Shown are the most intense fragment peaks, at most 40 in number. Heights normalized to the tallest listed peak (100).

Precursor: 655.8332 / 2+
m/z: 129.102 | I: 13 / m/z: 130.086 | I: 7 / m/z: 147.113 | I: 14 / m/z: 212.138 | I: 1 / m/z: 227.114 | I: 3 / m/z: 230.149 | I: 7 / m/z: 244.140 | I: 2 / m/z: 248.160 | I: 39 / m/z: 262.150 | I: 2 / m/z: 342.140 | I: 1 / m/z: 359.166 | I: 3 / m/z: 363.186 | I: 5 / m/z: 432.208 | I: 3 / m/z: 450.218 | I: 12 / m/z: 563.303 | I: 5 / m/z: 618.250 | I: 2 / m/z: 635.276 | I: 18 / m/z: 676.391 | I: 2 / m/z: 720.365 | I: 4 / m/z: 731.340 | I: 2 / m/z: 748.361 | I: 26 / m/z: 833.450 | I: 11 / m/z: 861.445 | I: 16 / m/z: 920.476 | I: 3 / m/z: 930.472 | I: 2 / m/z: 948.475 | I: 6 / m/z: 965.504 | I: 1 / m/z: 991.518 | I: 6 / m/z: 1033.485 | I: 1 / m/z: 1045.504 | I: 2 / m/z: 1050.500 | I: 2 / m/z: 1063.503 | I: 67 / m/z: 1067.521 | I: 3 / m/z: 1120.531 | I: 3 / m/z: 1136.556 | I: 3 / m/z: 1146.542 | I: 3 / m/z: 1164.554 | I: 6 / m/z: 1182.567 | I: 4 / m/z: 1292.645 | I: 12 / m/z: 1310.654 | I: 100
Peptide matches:
* SRDFEIISDTK, confident, 99%
PTMs: none
Molecular formula: C56H91N15O21
Precursor mass error: +0.3 ppm
Bonds covered: 8 of 10
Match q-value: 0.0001
Labelled peaks:
m/z 147.113: y1
m/z 248.160: y2
m/z 363.186: y3
m/z 450.218: y4
m/z 563.303: y5
m/z 676.391: y6
m/z 1067.521: y9
m/z 244.140: b2
m/z 359.166: b3
m/z 635.276: b5
m/z 748.361: b6
m/z 861.445: b7
m/z 948.475: b8
m/z 1063.503: b9
m/z 1164.554: b10
m/z 129.102: y1-H2O
m/z 130.086: y1-NH3
m/z 230.149: y2-H2O
m/z 432.208: y4-H2O
m/z 1050.500: y9-NH3
m/z 227.114: b2-NH3
m/z 342.140: b3-NH3
m/z 618.250: b5-NH3
m/z 731.340: b6-NH3
m/z 930.472: b8-H2O
m/z 1146.542: b10-H2O
m/z 720.365: a6
m/z 833.450: a7
m/z 920.476: a8
m/z 1136.556: a10
m/z 1310.654: parent

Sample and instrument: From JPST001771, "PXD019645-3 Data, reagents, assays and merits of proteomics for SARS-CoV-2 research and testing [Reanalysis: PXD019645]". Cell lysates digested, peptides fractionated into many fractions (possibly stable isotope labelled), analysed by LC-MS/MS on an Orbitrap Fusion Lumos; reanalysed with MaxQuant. The sample: material: cells. Digest: trypsin. What were the spectra measured on? Orbitrap Fusion Lumos.